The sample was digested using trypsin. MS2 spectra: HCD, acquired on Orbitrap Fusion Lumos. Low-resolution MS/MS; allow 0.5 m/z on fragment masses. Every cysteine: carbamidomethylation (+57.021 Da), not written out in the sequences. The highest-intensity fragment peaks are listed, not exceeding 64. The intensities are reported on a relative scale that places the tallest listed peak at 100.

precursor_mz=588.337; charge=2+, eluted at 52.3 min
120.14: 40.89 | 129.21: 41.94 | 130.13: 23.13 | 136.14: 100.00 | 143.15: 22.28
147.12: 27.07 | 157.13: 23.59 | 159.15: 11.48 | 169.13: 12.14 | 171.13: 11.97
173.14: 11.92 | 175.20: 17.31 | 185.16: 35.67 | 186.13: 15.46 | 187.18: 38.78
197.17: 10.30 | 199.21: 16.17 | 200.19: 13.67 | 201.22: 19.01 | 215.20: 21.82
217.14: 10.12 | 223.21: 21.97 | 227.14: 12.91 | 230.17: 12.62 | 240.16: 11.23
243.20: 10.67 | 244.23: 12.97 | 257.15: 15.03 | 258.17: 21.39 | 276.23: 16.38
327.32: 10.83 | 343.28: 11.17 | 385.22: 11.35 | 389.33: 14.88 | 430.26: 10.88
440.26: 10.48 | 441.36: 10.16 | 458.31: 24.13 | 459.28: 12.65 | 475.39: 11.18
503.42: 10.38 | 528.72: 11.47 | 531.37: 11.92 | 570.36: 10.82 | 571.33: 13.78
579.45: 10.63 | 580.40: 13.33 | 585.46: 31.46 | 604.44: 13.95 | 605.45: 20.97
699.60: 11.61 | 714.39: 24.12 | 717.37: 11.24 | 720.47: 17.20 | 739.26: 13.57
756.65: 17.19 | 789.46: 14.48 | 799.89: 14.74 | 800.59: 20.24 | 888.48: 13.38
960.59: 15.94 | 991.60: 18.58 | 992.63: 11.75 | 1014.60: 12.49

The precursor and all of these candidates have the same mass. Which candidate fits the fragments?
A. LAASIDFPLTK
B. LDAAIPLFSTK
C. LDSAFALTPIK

Answer: A
Match counts for b and y ions: 9 for A, 2 for B and 6 for C.

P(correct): 99%
Ion assignments:
immonium F: 120.14
y1-H2O: 129.21
y1: 147.12
a2: 157.13
b2: 185.16
y2-H2O: 230.17
b4: 343.28
y4: 458.31
b6: 571.33
parent-H2O^2: 579.45
y5: 605.45
y6: 720.47
y9: 991.60
y9+i: 992.63